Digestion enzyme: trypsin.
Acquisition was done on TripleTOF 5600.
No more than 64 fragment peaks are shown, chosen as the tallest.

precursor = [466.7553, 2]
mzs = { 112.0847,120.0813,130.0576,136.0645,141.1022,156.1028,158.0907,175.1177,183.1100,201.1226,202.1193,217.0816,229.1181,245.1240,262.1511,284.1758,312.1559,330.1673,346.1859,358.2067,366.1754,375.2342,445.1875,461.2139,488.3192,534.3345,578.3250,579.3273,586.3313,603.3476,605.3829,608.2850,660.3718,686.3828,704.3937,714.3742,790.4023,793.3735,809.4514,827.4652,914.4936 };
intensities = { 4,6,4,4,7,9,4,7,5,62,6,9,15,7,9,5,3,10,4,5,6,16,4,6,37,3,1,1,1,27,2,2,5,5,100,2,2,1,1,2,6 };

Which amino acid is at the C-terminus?
R (arginine).

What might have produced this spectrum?
DITDILSR [0.99]

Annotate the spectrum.
175.1177: y1
262.1511: y2
375.2342: y3
488.3192: y4
603.3476: y5
704.3937: y6
229.1181: b2
330.1673: b3
445.1875: b4
158.0907: y1-NH3
245.1240: y2-NH3
358.2067: y3-NH3
686.3828: y6-H2O
312.1559: b3-H2O
201.1226: a2
217.0816: int. TD

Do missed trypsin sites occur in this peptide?
No, none.

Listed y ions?
y1, y2, y3, y4, y5 and y6.

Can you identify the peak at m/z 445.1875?
The peak at m/z 445.1875 is assigned to b4, which represents the first 4 residues (DITD), charge 1+.

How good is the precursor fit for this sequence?
m/z (calc) = 466.7560; error = -1.5 ppm.